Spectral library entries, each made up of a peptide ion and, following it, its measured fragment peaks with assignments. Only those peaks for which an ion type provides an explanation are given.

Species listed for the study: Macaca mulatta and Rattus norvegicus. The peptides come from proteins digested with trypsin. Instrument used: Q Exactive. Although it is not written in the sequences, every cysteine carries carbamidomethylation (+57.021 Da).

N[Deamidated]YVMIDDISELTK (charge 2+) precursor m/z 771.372
129.102 309 y1-18
130.086 58 y1-17
136.075 169 imm. Y
147.113 108 y1
201.123 98 int. IS
203.121 113 int. VM-28
229.117 83 int. ID
231.116 82 int. VM
248.161 95 y2
251.102 999 a2
279.096 925 b2
344.144 104 int. IDD
350.170 31 a3
360.156 53 b3-18
361.244 103 y3
378.164 492 b3
475.185 54 int. MIDD
490.284 58 y4
509.206 73 b4
577.319 199 y5
690.403 120 y6
805.432 127 y7
920.453 480 y8
1033.539 370 y9
1146.560 65 y10-18
1164.577 431 y10
1263.640 98 y11
Match confidence: confident

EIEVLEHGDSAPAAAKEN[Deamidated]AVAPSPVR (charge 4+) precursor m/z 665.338
185.091 45 int. PS
197.128 201 int. PV
200.139 49 int. AK
215.138 386 a2
225.122 88 b2-18
240.133 109 int. APA
243.133 76 b2
278.165 251 y5^2
311.170 65 int. APAA
354.165 125 b3-18
354.212 51 y3-17
371.239 183 y3
444.207 63 int. AKEN[Deamidated]
453.233 75 b4-18
458.270 174 y4
537.310 76 y5-18
555.323 999 y5
626.359 367 y6
649.325 52 y20^3
691.378 46 y14^2
725.430 121 y7
739.899 178 y15^2
796.465 120 y8
832.414 46 b7-18
904.957 50 y19^2
911.493 164 y9
1004.466 72 b9-18
1040.533 224 y10
1091.496 120 b10-18
1162.535 196 b11-18
1168.626 86 y11
1180.546 65 b11
1239.666 51 y12
1401.661 55 b14-18
1472.693 69 b15-18
1490.713 51 b15
Match confidence: confident

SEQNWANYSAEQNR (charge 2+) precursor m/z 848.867
158.092 37 y1-17
159.091 127 imm. W
175.119 161 y1
189.086 127 a2
217.081 164 b2
243.109 203 int. QN
289.161 92 y2
301.127 106 int. NW
327.129 39 b3-18
345.139 117 b3
400.192 64 y3-17
417.219 149 y3
459.183 149 b4
546.262 167 y4
617.296 198 y5
628.232 101 b5-17
645.259 108 b5
699.274 81 b6-17
704.330 592 y6
813.319 37 b7-17
867.392 440 y7
964.406 123 y8-17
981.437 636 y8
1035.453 83 y9-17
1052.473 999 y9
1238.552 335 y10
1352.596 297 y11
Match confidence: confident